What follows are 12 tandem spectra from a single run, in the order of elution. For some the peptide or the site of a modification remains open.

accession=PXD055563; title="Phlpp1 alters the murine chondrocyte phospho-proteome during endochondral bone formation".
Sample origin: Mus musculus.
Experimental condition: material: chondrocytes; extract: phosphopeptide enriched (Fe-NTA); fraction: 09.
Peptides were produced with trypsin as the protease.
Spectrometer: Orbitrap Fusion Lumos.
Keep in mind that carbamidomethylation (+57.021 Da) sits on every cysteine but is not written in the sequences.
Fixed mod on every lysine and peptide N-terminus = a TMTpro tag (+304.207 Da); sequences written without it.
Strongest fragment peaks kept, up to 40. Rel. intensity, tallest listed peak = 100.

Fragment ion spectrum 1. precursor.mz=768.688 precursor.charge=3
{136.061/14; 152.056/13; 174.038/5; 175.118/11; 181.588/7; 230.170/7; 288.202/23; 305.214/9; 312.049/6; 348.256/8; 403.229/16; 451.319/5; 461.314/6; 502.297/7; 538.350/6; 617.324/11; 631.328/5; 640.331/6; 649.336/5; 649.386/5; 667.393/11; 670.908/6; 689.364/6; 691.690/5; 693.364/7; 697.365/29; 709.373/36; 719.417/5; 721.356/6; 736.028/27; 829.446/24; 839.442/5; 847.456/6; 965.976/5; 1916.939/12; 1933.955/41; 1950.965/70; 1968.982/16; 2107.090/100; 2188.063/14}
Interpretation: RS[+79.9663]PSDAGRSS[+79.9663]GDESK (0.35); or RS[+79.9663]PSDAGRS[+79.9663]SGDESK (0.30); or RSPS[+79.9663]DAGRSS[+79.9663]GDESK (0.10); or RSPS[+79.9663]DAGRS[+79.9663]SGDESK (0.10)
Too few site-determining ions to place the modification firmly.
Fragment ions, assuming the first:
305.214 → intact tag
451.319 → y(1)+
461.314 → b(1)+
538.350 → y(2)+
640.331 → y(10)-H3PO4++
649.386 → y(3)-H2O+
667.393 → y(3)+
697.365 → a(3)+
736.028 → p-H3PO4+++
829.446 → b(5)-H3PO4+
839.442 → y(5)+

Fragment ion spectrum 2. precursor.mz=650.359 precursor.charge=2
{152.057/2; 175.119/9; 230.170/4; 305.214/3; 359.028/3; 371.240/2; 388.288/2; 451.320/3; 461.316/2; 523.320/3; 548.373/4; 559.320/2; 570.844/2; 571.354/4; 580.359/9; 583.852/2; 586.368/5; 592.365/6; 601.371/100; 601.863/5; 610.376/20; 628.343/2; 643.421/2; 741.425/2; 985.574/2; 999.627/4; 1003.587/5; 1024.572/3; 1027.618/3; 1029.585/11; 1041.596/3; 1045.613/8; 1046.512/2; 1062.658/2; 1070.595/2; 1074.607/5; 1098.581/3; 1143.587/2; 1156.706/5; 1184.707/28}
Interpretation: RLS[+79.9663]TSPVR (0.90); or RLSTS[+79.9663]PVR (0.05)
Too few site-determining ions to place the modification firmly.
Elemental formula: C46[13C]7H96N15[15N]2O18P; Calculated mass: 1298.7032 Da; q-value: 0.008; Source protein: Band 4.1-like protein 3 (Epb41l3, Q9WV92); Order not fixed by the main ion series: L2-S3, T4-S5, P6-V7
Fragment ions, assuming the first:
175.119 → y(1)+
305.214 → intact tag
371.240 → y(3)+
461.316 → b(1)+
559.320 → y(5)+
601.371 → p-H3PO4++
628.343 → y(6)-H3PO4+
643.421 → b(3)-H3PO4+
741.425 → y(7)-H3PO4+
1027.618 → b(7)-H3PO4+

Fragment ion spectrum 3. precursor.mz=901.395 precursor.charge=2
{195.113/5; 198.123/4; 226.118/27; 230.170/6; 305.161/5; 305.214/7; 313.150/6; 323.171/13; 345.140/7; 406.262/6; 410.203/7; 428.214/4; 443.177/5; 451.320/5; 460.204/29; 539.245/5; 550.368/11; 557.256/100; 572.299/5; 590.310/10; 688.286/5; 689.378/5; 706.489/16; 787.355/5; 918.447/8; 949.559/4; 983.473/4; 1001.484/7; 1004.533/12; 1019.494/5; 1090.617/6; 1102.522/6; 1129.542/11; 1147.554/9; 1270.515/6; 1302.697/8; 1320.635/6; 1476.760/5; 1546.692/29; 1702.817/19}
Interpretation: TS[+79.9663]DVNDTQPPQSE (0.98)
Elemental formula: C64[13C]7H114N17[15N]2O33P; Calculated mass: 1800.7740 Da; Source protein: Myosin-10 (Myh10, Q61879); Order not fixed by the main ion series: S2-D3, N5-Q8, P10-E13
Fragment ions:
195.113 → PP internal
198.123 → QP-CO internal
226.118 → QP internal
305.214 → intact tag
313.150 → PQS internal
323.171 → QPP internal
345.140 → y(3)-H2O+
406.262 → b(1)+
410.203 → PPQS internal
443.177 → y(4)-NH3+
460.204 → y(4)+
539.245 → y(5)-H2O+
557.256 → y(5)+
590.310 → b(3)-H3PO4+
688.286 → b(3)+
689.378 → b(4)-H3PO4+
787.355 → b(4)+
918.447 → b(6)-H3PO4+
1019.494 → b(7)-H3PO4+
1147.554 → b(8)-H3PO4+

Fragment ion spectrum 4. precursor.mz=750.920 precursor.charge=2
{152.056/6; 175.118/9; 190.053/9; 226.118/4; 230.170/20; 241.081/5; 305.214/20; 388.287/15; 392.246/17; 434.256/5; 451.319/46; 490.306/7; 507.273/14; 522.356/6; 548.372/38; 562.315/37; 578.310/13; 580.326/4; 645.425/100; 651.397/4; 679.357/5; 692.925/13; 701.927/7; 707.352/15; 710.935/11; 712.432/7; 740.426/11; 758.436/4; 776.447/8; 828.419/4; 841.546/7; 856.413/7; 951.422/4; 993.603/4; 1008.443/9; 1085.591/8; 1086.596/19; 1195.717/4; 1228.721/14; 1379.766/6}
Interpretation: SST[+79.9663]PVPPK (0.80); or SS[+79.9663]TPVPPK (0.20)
Too few site-determining ions to place the modification firmly.
Source protein: Protein ECT2 (Ect2, Q07139)
Fragment ions, assuming the first:
305.214 → intact tag
392.246 → b(1)+
451.319 → y(1)+
548.372 → y(2)+
562.315 → b(3)-H3PO4+
645.425 → y(3)+
701.927 → p-H3PO4++
758.436 → b(5)-H3PO4+
828.419 → a(5)+
841.546 → y(5)+
856.413 → b(5)+

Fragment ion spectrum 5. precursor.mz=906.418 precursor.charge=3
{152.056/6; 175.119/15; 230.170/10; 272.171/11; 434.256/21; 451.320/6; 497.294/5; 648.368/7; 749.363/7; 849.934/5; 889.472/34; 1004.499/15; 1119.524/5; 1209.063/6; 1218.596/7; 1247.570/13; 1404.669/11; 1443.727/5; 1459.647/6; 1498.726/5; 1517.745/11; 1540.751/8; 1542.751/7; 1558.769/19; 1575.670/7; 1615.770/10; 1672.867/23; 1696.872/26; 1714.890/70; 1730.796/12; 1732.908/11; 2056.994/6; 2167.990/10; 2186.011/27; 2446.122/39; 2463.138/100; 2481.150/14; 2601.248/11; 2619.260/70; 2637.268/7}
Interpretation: EPLTMHSDREDDTAS[+79.9663]ISTATR (0.65); or EPLTMHSDREDDT[+79.9663]ASISTATR (0.20)
Too few site-determining ions to place the modification firmly.
Source protein: Kin of IRRE-like protein 1 (Kirrel1, Q80W68)
Fragment ions, assuming the first:
175.119 → y(1)+
434.256 → b(1)+
648.368 → y(6)+
889.472 → y(9)-H3PO4+
1004.499 → y(10)-H3PO4+
1119.524 → y(11)-H3PO4+
1404.669 → y(13)-H3PO4+
1615.770 → b(11)+
1730.796 → b(12)+
2186.011 → y(20)-H3PO4+

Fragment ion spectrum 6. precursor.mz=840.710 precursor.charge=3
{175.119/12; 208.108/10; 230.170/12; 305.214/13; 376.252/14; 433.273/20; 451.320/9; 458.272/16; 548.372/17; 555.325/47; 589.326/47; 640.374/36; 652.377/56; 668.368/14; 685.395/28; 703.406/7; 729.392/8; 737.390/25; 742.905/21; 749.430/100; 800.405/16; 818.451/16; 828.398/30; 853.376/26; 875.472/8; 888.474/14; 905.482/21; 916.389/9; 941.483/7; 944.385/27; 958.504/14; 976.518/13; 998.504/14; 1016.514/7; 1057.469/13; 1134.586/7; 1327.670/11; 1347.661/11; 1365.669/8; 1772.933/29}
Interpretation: AGSS[+79.9663]PCLGSSSAASS[+79.9663]PPPPVSR (0.80); or AGS[+79.9663]SPCLGSSSAASS[+79.9663]PPPPVSR (0.15)
Too few site-determining ions to place the modification firmly.
Fragment ions, assuming the first:
175.119 → y(1)+
305.214 → intact tag
376.252 → b(1)+
433.273 → b(2)+
458.272 → y(4)+
555.325 → y(5)+
589.326 → b(4)-H3PO4+
652.377 → y(6)+
749.430 → y(7)+
818.451 → y(8)-H3PO4+
905.482 → y(9)-H3PO4+
916.389 → a(6)+
944.385 → b(6)+
976.518 → y(10)-H3PO4+
1016.514 → b(8)-H3PO4+
1057.469 → b(7)+
1134.586 → y(12)-H3PO4+
1365.669 → y(15)-H3PO4+

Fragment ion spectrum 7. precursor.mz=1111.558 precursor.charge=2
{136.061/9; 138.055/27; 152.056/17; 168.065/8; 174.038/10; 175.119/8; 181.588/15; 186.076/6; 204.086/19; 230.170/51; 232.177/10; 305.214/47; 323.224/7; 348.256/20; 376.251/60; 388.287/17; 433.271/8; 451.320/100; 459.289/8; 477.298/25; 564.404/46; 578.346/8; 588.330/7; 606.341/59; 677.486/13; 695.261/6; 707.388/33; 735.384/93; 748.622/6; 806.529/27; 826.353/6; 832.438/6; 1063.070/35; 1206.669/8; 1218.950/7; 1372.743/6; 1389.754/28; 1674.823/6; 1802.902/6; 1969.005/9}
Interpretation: ATEEPS[+79.9663]GTGSDELIK (0.50); or ATEEPSGTGS[+79.9663]DELIK (0.25); or ATEEPSGT[+79.9663]GSDELIK (0.20)
Too few site-determining ions to place the modification firmly.
Source protein: Caveolae-associated protein 1 (Cavin1, O54724)
Fragment ions, assuming the first:
305.214 → intact tag
348.256 → a(1)+
376.251 → b(1)+
451.320 → y(1)+
459.289 → b(2)-H2O+
477.298 → b(2)+
564.404 → y(2)+
578.346 → a(3)+
588.330 → b(3)-H2O+
606.341 → b(3)+
677.486 → y(3)+
707.388 → a(4)+
735.384 → b(4)+
806.529 → y(4)+
832.438 → b(5)+
1389.754 → y(11)-H3PO4+

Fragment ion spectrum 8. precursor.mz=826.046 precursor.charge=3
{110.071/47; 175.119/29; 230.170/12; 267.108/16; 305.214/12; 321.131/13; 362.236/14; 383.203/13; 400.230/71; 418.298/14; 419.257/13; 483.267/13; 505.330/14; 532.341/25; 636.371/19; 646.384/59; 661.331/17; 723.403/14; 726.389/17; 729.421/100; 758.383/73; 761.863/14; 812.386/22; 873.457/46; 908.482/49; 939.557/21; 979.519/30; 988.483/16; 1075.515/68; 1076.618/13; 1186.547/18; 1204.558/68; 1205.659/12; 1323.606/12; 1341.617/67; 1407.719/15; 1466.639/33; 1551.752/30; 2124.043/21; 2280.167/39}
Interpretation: GGLNT[+79.9663]PLHESDFSGVT[+79.9663]PQR (0.95)
Elemental formula: C94[13C]7H161N27[15N]2O39P2; Calculated mass: 2475.1157 Da; Order not fixed by the main ion series: T5-T16, P17-Q18
Fragment ions:
110.071 → H immonium
175.119 → y(1)+
267.108 → HE internal
305.214 → intact tag
362.236 → b(1)+
383.203 → y(3)-NH3+
400.230 → y(3)+
419.257 → b(2)+
483.267 → y(4)-H3PO4+
532.341 → b(3)+
646.384 → b(4)+
726.389 → y(7)-H3PO4+
729.421 → b(5)-H3PO4+
873.457 → y(8)-H3PO4+
939.557 → b(7)-H3PO4+
988.483 → y(9)-H3PO4+
1075.515 → y(10)-H3PO4+
1076.618 → b(8)-H3PO4+
1204.558 → y(11)-H3PO4+
1205.659 → b(9)-H3PO4+
1341.617 → y(12)-H3PO4+
1407.719 → b(11)-H3PO4+
1551.752 → y(14)-H3PO4+

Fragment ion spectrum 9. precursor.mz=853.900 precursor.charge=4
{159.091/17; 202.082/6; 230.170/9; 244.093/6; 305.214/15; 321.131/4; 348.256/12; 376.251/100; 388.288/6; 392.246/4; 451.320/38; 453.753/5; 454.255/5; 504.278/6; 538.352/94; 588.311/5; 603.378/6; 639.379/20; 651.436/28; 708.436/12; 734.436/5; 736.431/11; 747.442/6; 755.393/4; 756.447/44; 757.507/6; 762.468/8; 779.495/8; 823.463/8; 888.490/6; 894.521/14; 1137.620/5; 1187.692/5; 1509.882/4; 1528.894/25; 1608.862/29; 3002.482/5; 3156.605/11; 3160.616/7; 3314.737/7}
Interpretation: APPS[+79.9663]PSTTSSNNNSSSSSNSGWDQLSK (0.75)
Fragment ions:
159.091 → W immonium
202.082 → SN internal
244.093 → DQ internal
305.214 → intact tag
348.256 → a(1)+
376.251 → b(1)+
451.320 → y(1)+
538.352 → y(2)+
639.379 → b(4)-H3PO4+
651.436 → y(3)+
736.431 → b(5)-H3PO4+
762.468 → y(4)-NH3+
779.495 → y(4)+
823.463 → b(6)-H3PO4+
894.521 → y(5)+
1137.620 → y(7)+

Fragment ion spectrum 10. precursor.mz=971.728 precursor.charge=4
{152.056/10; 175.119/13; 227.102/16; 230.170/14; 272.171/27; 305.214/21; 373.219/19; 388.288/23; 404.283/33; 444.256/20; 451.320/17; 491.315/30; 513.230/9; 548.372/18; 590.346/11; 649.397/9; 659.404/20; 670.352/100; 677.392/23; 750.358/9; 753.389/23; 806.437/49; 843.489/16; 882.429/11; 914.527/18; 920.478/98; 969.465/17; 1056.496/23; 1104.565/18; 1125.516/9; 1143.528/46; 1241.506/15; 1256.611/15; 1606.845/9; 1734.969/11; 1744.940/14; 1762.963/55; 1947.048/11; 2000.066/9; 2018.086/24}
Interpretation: VSWENPSPEKPSAPESAQLSSSET[+79.9663]PEATPR (0.98)
Elemental formula: C152[13C]14H262N39[15N]4O61P; Calculated mass: 3882.8810 Da; Source protein: Pleckstrin homology domain-containing family O member 2 (Plekho2, Q8K124); Order not fixed by the main ion series: P6-S7, P8-K10, P11-S12, P14-L19, S20-T24, P25-E26
Fragment ions:
175.119 → y(1)+
227.102 → PE internal
272.171 → y(2)+
305.214 → intact tag
373.219 → y(3)+
404.283 → b(1)+
444.256 → y(4)+
491.315 → b(2)+
513.230 → PESAQ internal
649.397 → a(3)+
659.404 → PEK internal
670.352 → y(6)+
677.392 → b(3)+
753.389 → y(7)-H3PO4+
806.437 → b(4)+
843.489 → PSPEK internal
882.429 → y(8)-H3PO4+
914.527 → PEKPSA internal
920.478 → b(5)+
969.465 → y(9)-H3PO4+
1056.496 → y(10)-H3PO4+
1104.565 → b(7)+
1143.528 → y(11)-H3PO4+
1241.506 → y(11)+
1256.611 → y(12)-H3PO4+
1734.969 → a(10)+
1744.940 → b(10)-H2O+
1762.963 → b(10)+
1947.048 → b(12)+
2000.066 → b(13)-H2O+
2018.086 → b(13)+

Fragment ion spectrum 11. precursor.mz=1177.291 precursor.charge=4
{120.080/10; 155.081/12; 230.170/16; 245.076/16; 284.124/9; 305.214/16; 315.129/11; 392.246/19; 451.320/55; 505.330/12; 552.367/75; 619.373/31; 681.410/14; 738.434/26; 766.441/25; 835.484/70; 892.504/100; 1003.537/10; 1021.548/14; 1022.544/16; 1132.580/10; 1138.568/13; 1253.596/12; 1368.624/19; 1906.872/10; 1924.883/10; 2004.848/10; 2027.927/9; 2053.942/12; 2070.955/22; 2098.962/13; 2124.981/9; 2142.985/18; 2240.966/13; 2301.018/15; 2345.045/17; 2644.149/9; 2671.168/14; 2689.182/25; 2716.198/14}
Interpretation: SLNFQEDDDTS[+79.9663]RETFASDTNEALASLDEAQEGPGETK (0.45); or SLNFQEDDDT[+79.9663]SRETFASDTNEALASLDEAQEGPGETK (0.15); or SLNFQEDDDTSRET[+79.9663]FASDTNEALASLDEAQEGPGETK (0.10); or SLNFQEDDDTSRETFASDTNEALAS[+79.9663]LDEAQEGPGETK (0.10)
Too few site-determining ions to place the modification firmly.
Source protein: Phosphorylated adapter RNA export protein (Phax, Q9JJT9)
Fragment ions, assuming the first:
120.080 → F immonium
155.081 → GP internal
245.076 → ED internal
284.124 → EGP internal
305.214 → intact tag
315.129 → NEA internal
392.246 → b(1)+
451.320 → y(1)+
505.330 → b(2)+
552.367 → y(2)+
619.373 → b(3)+
681.410 → y(3)+
738.434 → y(4)+
766.441 → b(4)+
835.484 → y(5)+
892.504 → y(6)+
1003.537 → y(7)-H2O+
1021.548 → y(7)+
1022.544 → y(7)+ 13C
1138.568 → b(7)+
1253.596 → b(8)+
1368.624 → b(9)+
1924.883 → b(14)-H3PO4+
2004.848 → b(14)-H2O+
2142.985 → b(16)-H3PO4+
2240.966 → b(16)+
2345.045 → b(18)-H3PO4+
2689.182 → b(21)-H3PO4+

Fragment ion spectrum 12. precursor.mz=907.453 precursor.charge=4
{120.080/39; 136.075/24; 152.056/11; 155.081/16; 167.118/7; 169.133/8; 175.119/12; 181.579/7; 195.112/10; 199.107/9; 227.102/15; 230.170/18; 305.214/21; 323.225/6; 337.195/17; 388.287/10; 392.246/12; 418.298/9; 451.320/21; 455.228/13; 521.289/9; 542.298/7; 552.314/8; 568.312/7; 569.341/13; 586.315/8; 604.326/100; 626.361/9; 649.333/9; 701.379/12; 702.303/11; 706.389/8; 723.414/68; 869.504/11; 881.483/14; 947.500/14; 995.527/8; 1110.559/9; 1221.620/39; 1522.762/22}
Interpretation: SET[+79.9663]PPVPPPPPYLANYPGFPENGTPGPPISR (0.90)
Elemental formula: C159[13C]7H246N37[15N]2O50P; Calculated mass: 3625.7819 Da; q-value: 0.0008; Source protein: Protein PRRC2A (Prrc2a, Q7TSC1); Order not fixed by the main ion series: P4-Y16, P17-F19, P20-E21, G23-T24, P27-S30
Fragment ions:
120.080 → F immonium
136.075 → Y immonium
155.081 → PG internal
167.118 → PP-CO internal
175.119 → y(1)+
195.112 → PP internal
199.107 → TP internal
227.102 → PE internal
305.214 → intact tag
392.246 → b(1)+
455.228 → PPPY internal
521.289 → b(2)+
542.298 → PPYLA internal
552.314 → y(5)-NH3+
568.312 → PPPYL internal
569.341 → y(5)+
604.326 → b(3)-H3PO4+
626.361 → y(6)+
649.333 → PPPPPY internal
701.379 → b(4)-H3PO4+
702.303 → b(3)+
706.389 → y(7)-NH3+
723.414 → y(7)+
881.483 → y(9)+
995.527 → y(10)+
1221.620 → y(12)+
1522.762 → y(15)+